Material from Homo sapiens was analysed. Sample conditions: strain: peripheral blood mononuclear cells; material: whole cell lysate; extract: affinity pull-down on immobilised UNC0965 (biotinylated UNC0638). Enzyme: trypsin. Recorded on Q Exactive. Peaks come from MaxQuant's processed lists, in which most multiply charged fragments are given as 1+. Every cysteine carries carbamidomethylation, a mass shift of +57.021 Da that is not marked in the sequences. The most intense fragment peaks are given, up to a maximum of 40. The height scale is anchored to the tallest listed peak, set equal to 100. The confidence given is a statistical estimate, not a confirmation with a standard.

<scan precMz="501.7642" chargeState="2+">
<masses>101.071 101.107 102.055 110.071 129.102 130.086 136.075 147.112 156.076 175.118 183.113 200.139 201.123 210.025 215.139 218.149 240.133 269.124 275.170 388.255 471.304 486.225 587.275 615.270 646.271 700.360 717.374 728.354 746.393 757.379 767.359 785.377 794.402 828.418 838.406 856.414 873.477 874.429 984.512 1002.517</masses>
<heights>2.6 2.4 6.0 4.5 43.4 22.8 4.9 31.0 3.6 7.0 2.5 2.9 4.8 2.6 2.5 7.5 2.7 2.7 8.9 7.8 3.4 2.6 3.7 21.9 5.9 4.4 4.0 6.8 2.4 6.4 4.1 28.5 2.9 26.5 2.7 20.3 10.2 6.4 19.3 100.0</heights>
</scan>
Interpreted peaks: 147.112 -> y1, 218.149 -> y2, 275.170 -> y3, 388.255 -> y4, 717.374 -> y7, 873.477 -> y8, 486.225 -> b4, 615.270 -> b5, 728.354 -> b6, 785.377 -> b7, 856.414 -> b8, 129.102 -> y1-H2O, 130.086 -> y1-NH3, 200.139 -> y2-H2O, 201.123 -> y2-NH3, 269.124 -> b2-NH3, 767.359 -> b7-H2O, 838.406 -> b8-H2O, 102.055 -> a1, 587.275 -> a5, 700.360 -> a6, 757.379 -> a7, 828.418 -> a8, 1002.517 -> precursor, 101.107 -> imm(K)
Candidate: EREAELGAK (prob. 99%)
Modified residues: none
Monoisotopic mass: 1001.5142 Da
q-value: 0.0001
Taxon: Homo sapiens
Residues the ladder does not order: E3-A4